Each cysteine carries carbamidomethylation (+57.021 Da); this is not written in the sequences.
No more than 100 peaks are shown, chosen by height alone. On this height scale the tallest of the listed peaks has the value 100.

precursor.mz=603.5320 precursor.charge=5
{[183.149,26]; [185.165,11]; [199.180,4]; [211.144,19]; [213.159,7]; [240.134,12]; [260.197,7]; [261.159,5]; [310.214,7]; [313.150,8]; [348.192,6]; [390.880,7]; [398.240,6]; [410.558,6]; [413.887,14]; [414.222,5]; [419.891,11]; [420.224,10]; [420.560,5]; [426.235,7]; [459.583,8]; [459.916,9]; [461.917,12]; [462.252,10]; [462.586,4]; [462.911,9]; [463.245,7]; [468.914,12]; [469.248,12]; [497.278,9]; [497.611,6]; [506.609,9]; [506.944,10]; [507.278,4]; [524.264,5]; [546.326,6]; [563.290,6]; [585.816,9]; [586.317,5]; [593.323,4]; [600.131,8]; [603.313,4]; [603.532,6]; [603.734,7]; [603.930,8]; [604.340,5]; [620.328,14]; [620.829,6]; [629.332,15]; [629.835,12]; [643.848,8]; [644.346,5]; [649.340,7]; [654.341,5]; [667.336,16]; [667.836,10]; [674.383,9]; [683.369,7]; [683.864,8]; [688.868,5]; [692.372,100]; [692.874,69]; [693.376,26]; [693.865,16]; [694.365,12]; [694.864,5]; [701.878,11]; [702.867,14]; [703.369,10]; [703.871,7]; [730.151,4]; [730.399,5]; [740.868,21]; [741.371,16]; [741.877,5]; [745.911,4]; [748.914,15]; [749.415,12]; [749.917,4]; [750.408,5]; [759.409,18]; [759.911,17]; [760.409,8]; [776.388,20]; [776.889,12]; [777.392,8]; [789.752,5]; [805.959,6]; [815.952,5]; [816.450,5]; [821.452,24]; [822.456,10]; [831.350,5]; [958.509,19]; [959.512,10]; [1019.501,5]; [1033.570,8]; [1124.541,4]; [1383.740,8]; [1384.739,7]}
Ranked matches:
* PLVLSHGSLEHSFLIPTNIHFQASQIK (firm, 99%)
Molecular formula: C139H217N37O38
Calculated mass: 3012.6185 Da
Explained intensity: 74%
Bond coverage: 16 of 26
Residues whose order the peaks leave open: P1-L2, L4-H6, G7-E10, N18-I19, A23-Q25, I26-K27
Ions assigned: 260.197: y2, 546.326: y5, 674.383: y6, 821.452: y7, 958.509: y8, 593.323: y10++, 643.848: y11++, 1383.740: y12, 692.372: y12++, 461.917: y12+++, 748.914: y13++, 789.752: y21+++, 211.144: b2, 310.214: b3, 1033.570: b10, 585.816: b11++, 390.880: b11+++, 629.332: b12++, 419.891: b12+++, 702.867: b13++, 468.914: b13+++, 759.409: b14++, 506.609: b14+++, 815.952: b15++, 683.369: y12-H2O++, 683.864: y12-NH3++, 620.328: b12-H2O++, 693.865: b13-H2O++, 750.408: b14-H2O++, 183.149: a2, 600.131: precursor-NH3^5, 603.532: precursor^5, 185.165: internal LV-CO, 213.159: internal LV, 261.159: internal FL, 313.150: internal PTN, 348.192: internal SFL, 426.235: internal IPTN, 563.290: internal PTNIH, 420.224: b12+++ isotope, 420.560: b12+++ 2nd isotope, 462.252: y12+++ isotope, 462.586: y12+++ 2nd isotope, 469.248: b13+++ isotope, 506.944: b14+++ isotope, 507.278: b14+++ 2nd isotope, 586.317: b11++ isotope, 603.734: precursor^5 isotope, 603.930: precursor^5 2nd isotope, 620.829: b12-H2O++ isotope, 629.835: b12++ isotope, 644.346: y11++ isotope, 692.874: y12++ isotope, 693.376: y12++ 2nd isotope, 694.365: b13-H2O++ isotope, 694.864: b13-H2O++ 2nd isotope, 703.369: b13++ isotope, 703.871: b13++ 2nd isotope, 749.415: y13++ isotope, 749.917: y13++ 2nd isotope, 759.911: b14++ isotope, 760.409: b14++ 2nd isotope, 816.450: b15++ isotope, 822.456: y7 isotope, 959.512: y8 isotope, 1384.739: y12 isotope

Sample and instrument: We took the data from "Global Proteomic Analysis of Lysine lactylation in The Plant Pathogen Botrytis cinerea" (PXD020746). Recorded for this sample: organism: Botrytis cinerea; strain: B05.10; material: mycelium; genotype: wild type; medium: YEPD; extract: anti-lactyllysine enriched tryptic peptides. Cleavage enzyme: trypsin. Peptides were fragmented with HCD and the spectra were recorded on Q Exactive HF.